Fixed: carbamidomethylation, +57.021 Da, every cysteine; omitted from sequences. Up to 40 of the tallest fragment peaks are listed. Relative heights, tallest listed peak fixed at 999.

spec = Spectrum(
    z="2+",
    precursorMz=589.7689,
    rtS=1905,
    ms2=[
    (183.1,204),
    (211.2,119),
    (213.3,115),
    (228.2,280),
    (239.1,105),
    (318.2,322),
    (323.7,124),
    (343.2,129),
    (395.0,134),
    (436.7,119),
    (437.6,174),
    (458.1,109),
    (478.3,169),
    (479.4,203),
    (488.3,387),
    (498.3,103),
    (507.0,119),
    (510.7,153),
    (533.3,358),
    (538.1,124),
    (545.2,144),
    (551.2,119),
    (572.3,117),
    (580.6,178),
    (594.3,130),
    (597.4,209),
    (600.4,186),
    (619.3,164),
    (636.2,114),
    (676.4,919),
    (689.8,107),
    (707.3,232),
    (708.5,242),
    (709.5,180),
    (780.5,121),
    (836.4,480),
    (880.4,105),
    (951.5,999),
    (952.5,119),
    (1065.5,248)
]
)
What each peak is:
211.2  b2-NH3
228.2  b2
318.2  y4
343.2  b3
488.3  y6
533.3  y11^2
580.6  parent-H2O^2
619.3  y7
676.4  y8
836.4  y9
951.5  y10
952.5  y10 iso1
1065.5  y11
Ranked matches:
1. LNN[Deamidated]CGMGIGGGK - near certain, 99%
Theoretical neutral mass: 1177.5220 Da | Precursor error: +1.1 ppm | Share of listed intensity explained: 54% | Bonds covered: 7 of 11 | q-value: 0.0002 | Source protein: Ran GTPase-activating protein 1 (Rangap1, P46061) | Position in protein: 149-160 | Organism: Mus musculus | Measured neutral mass: 1177.523 Da | Residues the ladder does not order: G7-I8, G9-K12

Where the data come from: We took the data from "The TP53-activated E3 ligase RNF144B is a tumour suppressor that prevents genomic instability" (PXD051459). The sample comes from Mus musculus. Sample conditions: material: oncogene-expressing (E1A, HRas G12V) mouse embryonic fibroblasts; genotype: Rnf144b knockdown (shRNA); medium: DMEM with 10% FBS. Enzymatic digestion was performed using trypsin. Tandem mass spectra were obtained on Orbitrap Eclipse by means of HCD fragmentation. Low-resolution MS/MS; allow 0.5 m/z on fragment masses.